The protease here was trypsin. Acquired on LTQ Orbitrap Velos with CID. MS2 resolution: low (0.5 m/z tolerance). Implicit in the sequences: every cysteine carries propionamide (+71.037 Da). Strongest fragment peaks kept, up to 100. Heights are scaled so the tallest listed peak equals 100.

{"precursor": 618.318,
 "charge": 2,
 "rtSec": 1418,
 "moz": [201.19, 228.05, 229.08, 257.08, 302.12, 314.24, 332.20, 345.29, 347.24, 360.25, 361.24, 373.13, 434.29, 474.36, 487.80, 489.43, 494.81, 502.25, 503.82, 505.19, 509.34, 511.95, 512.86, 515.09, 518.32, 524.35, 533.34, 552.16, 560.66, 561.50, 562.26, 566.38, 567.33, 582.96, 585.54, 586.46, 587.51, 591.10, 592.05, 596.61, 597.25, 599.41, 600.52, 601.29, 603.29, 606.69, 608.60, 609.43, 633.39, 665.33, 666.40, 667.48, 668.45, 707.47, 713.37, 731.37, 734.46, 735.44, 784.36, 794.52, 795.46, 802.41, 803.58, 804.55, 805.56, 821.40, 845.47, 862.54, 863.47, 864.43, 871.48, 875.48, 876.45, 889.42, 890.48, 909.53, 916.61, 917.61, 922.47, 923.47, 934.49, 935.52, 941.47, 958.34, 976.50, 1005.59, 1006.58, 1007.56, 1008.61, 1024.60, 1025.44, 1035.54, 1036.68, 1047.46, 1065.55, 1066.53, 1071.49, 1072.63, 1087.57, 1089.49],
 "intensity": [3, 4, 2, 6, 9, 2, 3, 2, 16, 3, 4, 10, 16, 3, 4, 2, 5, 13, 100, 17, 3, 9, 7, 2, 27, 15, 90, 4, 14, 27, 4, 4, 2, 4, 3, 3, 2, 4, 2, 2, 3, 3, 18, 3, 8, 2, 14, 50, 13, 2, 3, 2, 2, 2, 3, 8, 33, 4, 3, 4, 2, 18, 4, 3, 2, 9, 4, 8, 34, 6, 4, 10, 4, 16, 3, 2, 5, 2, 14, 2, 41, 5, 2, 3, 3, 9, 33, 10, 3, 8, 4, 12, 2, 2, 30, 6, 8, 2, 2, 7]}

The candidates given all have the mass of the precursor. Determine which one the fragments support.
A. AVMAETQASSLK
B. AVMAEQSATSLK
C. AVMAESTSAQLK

Option A. Matches (b and y ions) = 19 for A, 14 for B and 11 for C.

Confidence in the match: 99%
Identified fragments:
y(10)(2+): 533.34
p-18(2+): 609.43
y(9): 934.49
y(8): 863.47
y(7): 734.46
y(10): 1065.55
b(8): 802.41
y(5): 505.19
y(4): 434.29
b(9): 889.42
y(3): 347.24
y(10)-18(2+): 524.35
b(5): 502.25
y(6): 633.39
b(4): 373.13
b(3): 302.12
b(7): 731.37
b(11)-18: 1071.49
b(6): 603.29
b(11): 1089.49
y(8) 13C: 864.43
y(10) 13C: 1066.53
y(9) 13C: 935.52
y(7) 13C: 735.44
b(9)-18: 871.48
y(8)-18: 845.47
b(8) 13C: 803.58
b(9) 13C: 890.48
b(7)-18: 713.37
b(8)-18: 784.36
b(10): 976.50
a(4): 345.29
y(10)-18: 1047.46